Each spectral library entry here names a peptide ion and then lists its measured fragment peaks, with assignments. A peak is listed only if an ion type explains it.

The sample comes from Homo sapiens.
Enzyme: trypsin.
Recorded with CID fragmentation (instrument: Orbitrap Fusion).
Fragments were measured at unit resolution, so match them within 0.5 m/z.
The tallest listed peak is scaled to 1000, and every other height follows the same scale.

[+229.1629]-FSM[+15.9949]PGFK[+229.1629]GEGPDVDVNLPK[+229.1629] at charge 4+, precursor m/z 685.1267
473.4/305 <y2>
474.4/45 <y2 iso1>
635.5/31 <b7++>
700.5/36 <y4>
728.5/35 <b9++>
756.0/1000 <b17+++>
970.2/49 <b14++>
1019.5/23 <b15++>
1076.7/56 <b16++>
1133.3/49 <b17++>
Confidence: secure

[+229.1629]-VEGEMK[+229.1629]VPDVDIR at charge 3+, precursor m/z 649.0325
288.2/206 <y2>
502.3/36 <y4>
616.5/77 <b7++>
722.6/172 <b9++>
829.6/1000 <b11++>
Confidence: secure

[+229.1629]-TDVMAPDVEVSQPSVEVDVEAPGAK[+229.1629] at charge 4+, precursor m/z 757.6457
301.2/236 <y4++>
376.3/132 <y1>
447.4/67 <y2>
504.3/96 <y3>
529.9/91 <b8++>
545.4/43 <b3>
594.4/367 <b9++>
601.5/1000 <y4>
602.5/163 <y4 iso1>
643.9/803 <b10++>
672.4/152 <y5>
673.4/44 <y5 iso1>
676.4/83 <b4>
687.5/407 <b11++>
747.4/284 <b5>
748.4/60 <b5 iso1>
764.2/59 <y13++>
801.5/118 <y6>
827.9/162 <y14++>
871.6/217 <y15++>
921.4/82 <y16++>
957.4/45 <b16++>
959.5/50 <b7>
1015.6/46 <y8>
1058.6/106 <b8>
1059.5/45 <b8 iso1>
1114.3/51 <b19++>
1187.5/136 <b9>
1188.6/62 <b9 iso1>
1214.2/201 <b21++>
1501.8/94 <b12>
1502.8/47 <b12 iso1>
Confidence: secure

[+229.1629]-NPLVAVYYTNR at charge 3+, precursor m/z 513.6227
289.2/104 <y2>
327.2/95 <b4++>
344.4/28 <b1>
358.8/124 <y5++>
362.9/495 <b5++>
390.3/160 <y3>
408.4/73 <y6++>
412.4/1000 <b6++>
443.9/81 <y7++>
553.3/465 <y4>
575.5/225 <b8++>
626.0/273 <b9++>
653.5/114 <b4>
654.5/43 <b4 iso1>
698.3/41 <y5-H2O>
699.4/68 <y5-NH3>
700.3/23 <y5-NH3 iso1>
716.4/599 <y5>
717.4/222 <y5 iso1>
724.5/254 <b5>
725.5/96 <b5 iso1>
815.5/67 <y6>
816.4/33 <y6 iso1>
823.6/146 <b6>
824.6/57 <b6 iso1>
886.5/56 <y7>
986.6/25 <b7>
Confidence: secure

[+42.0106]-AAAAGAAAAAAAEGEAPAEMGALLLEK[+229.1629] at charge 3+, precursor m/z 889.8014
376.3/167 <y1>
505.3/390 <y2>
506.3/67 <y2 iso1>
526.2/130 <b7>
597.3/198 <b8>
618.5/355 <y3>
619.4/140 <y3 iso1>
668.4/309 <b9>
669.4/89 <b9 iso1>
701.0/220 <y11++>
731.6/172 <y4>
736.6/318 <y12++>
739.4/478 <b10>
740.4/182 <b10 iso1>
801.1/350 <y13++>
810.4/808 <b11>
811.4/319 <b11 iso1>
829.6/988 <y14++>
929.7/1000 <y16++>
965.2/589 <y17++>
972.7/61 <y7>
1000.9/362 <y18++>
1010.5/341 <b13>
1011.5/161 <b13 iso1>
1025.8/401 <b24++>
1036.4/221 <y19++>
1067.6/222 <b14>
1068.5/113 <b14 iso1>
1071.7/225 <y20++>
1082.2/290 <b25++>
1107.4/99 <y21++>
1146.9/103 <b26++>
1171.3/135 <y23++>
1196.5/225 <b15>
1197.6/128 <b15 iso1>
1267.6/380 <b16>
1268.6/190 <b16 iso1>
Confidence: secure